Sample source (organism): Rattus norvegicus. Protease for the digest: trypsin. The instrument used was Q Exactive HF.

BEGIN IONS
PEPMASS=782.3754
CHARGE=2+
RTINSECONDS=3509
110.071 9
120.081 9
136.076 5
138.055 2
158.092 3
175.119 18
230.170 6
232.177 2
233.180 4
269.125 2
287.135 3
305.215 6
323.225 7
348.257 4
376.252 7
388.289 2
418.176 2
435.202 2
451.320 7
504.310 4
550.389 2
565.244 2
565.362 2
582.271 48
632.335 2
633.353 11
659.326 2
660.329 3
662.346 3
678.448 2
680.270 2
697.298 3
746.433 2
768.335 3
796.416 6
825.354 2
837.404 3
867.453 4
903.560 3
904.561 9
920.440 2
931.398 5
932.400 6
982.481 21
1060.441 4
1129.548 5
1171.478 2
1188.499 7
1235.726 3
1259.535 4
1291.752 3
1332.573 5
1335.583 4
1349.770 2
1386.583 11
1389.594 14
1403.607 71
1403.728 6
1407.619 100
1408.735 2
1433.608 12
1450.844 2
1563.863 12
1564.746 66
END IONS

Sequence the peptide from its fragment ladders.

The precursor at m/z 782.3754 with charge 2+ has a neutral mass of 1562.736 Da.

y ladder from the C-terminus, baseline water + proton = 19.018:
y1 175.119: +156.101 = R
y3 435.202: +260.083 = a gap that may be E + M (this step gives no order)
y4 582.271: +147.069 = F
y5 697.298: +115.027 = D
y6 768.335: +71.037 = A
y7 931.398: +163.063 = Y
y8 1060.441: +129.043 = E
y9 1188.499: +128.058 = Q
From the last y ion to the whole peptide (MH+): 375.24 = A with the terminal +304.21

b ions, from the N-terminus, starting at a proton (1.007):
b1 376.252: +375.245 = A with the terminal +304.21
b2 504.310: +128.058 = Q
b3 633.353: +129.043 = E
b4 796.416: +163.063 = Y
b5 867.453: +71.037 = A
b6 982.481: +115.028 = D
b7 1129.548: +147.067 = F
From the end of the b ladder to the whole peptide (MH+, less water): 416.18 = a gap of unknown composition

So far the sequence reads (+304.21)-AQEYADF{260.083}R, with masses in place of the unread parts.

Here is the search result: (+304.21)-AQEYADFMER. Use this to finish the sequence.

- ME: calculated 260.083, observed 260.083
Total: 1562.736 Da calculated, 1562.736 Da from the precursor.

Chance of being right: 0.99
Interpreted peaks: y1 at 175.119, y3 at 435.202, y4 at 582.271, y5 at 697.298, y6 at 768.335, y7 at 931.398, y8 at 1060.441, y9 at 1188.499, b1 at 376.252, b2 at 504.310, b3 at 633.353, b4 at 796.416, b5 at 867.453, b6 at 982.481, b7 at 1129.548, y1-NH3 at 158.092, y2-NH3 at 287.135, y3-NH3 at 418.176, y4-NH3 at 565.244, y5-NH3 at 680.270, y9-NH3 at 1171.478, a1 at 348.257, immonium F at 120.081, immonium Y at 136.076, cleaved tag at 305.215